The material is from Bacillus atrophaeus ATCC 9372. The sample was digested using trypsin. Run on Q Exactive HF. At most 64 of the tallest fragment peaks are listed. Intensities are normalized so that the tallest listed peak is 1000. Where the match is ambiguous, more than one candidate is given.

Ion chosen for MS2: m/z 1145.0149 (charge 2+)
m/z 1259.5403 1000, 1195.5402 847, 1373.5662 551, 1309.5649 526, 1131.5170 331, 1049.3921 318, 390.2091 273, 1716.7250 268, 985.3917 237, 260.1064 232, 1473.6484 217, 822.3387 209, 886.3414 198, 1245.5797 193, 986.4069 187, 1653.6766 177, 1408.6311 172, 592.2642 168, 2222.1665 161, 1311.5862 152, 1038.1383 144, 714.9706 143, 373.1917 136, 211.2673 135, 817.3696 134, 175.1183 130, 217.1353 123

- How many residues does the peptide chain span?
  Peptide length = 20 residues.

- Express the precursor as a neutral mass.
  Result 2288.015 Da; calc: (m/z − 1.00728) × 2.

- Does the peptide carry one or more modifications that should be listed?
  Yes. Present: oxidation on M13 and oxidation on M14.

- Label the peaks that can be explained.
  175.1183: y1 +R; 390.2091: y4 +SGA; 592.2642: y6 +SD; 886.3414: y8 +M[+15.9949]M[+15.9949]; 1049.3921: y9 +Y; 1259.5403: y11 +PI; 1373.5662: y12 +N; 1716.7250: y15 +DEV; 373.1917: b3 +LMQ; 817.3696: b7; 822.3387: y8-CH4SO; 1195.5402: y11-CH4SO; 217.1353: a2; 260.1064: MQ internal

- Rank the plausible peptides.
  LMQSLDEVNPIYM[+15.9949]M[+15.9949]SDSGAR
Est. probability: 0.99
Next best: none found